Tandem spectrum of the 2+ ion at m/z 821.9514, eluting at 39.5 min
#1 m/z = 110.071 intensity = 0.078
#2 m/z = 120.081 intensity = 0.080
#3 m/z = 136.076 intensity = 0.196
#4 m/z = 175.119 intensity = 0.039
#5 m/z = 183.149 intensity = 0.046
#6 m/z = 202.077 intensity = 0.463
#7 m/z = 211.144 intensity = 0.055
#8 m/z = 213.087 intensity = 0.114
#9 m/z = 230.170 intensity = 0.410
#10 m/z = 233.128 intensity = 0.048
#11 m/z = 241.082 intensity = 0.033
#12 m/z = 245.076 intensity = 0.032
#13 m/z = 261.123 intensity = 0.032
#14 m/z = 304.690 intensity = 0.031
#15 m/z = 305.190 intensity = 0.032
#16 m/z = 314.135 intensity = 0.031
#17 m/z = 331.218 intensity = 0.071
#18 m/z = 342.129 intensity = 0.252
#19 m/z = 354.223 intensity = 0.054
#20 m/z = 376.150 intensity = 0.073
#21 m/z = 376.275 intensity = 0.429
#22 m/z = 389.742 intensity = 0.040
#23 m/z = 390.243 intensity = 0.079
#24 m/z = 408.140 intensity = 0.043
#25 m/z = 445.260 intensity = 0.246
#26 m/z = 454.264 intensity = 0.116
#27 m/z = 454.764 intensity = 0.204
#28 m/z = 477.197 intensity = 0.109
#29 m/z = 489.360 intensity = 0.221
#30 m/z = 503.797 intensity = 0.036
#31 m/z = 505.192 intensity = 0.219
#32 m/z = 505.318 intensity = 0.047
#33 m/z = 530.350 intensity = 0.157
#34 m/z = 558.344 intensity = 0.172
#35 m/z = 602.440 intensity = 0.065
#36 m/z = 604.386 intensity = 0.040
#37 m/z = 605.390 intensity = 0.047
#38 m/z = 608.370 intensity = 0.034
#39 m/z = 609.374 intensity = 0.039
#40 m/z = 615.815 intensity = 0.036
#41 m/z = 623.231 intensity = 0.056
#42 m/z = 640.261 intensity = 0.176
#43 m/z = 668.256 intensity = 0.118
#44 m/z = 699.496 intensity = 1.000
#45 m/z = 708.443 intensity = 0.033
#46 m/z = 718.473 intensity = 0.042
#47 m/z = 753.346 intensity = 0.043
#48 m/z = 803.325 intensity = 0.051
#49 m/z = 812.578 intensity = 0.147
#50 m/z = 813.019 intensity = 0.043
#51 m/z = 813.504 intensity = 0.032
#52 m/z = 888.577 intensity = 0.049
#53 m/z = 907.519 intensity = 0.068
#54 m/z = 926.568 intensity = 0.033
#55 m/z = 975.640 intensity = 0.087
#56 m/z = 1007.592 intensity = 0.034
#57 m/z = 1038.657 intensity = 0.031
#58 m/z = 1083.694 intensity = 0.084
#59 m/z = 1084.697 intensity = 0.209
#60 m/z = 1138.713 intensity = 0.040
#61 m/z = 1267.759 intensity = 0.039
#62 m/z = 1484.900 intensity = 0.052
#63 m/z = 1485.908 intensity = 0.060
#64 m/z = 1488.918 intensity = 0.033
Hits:
* YPDEYYLPIIK[TMT6plex] (99%)
Monoisotopic mass: 1641.8857 Da
Error: +1.5 ppm
Cleavages seen: 9 of 10
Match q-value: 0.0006
Protein: Oxidoreductase (AOB46_16735, A0A0N0ZT67)
Residues: 233-243
Observed mass: 1641.888 Da
Order taken from the database: Y1-P2
Ions assigned:
- imm Y, 136.076
- whole tag, 230.170
- a2, 233.128
- b2, 261.123
- internal PDE, 342.129
- b3, 376.150
- y1, 376.275
- internal DEY, 408.140
- a4, 477.197
- y2, 489.360
- b4, 505.192
- y3, 602.440
- a5, 640.261
- b5, 668.256
- y4, 699.496
- y5, 812.578
- y6, 975.640
- y7, 1138.713
- y8, 1267.759

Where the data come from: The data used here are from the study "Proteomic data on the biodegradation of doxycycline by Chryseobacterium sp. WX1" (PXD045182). Sample species: Chryseobacterium sp. P567. Protease: trypsin. The spectra come from Orbitrap Exploris 480, and fragmentation was by HCD.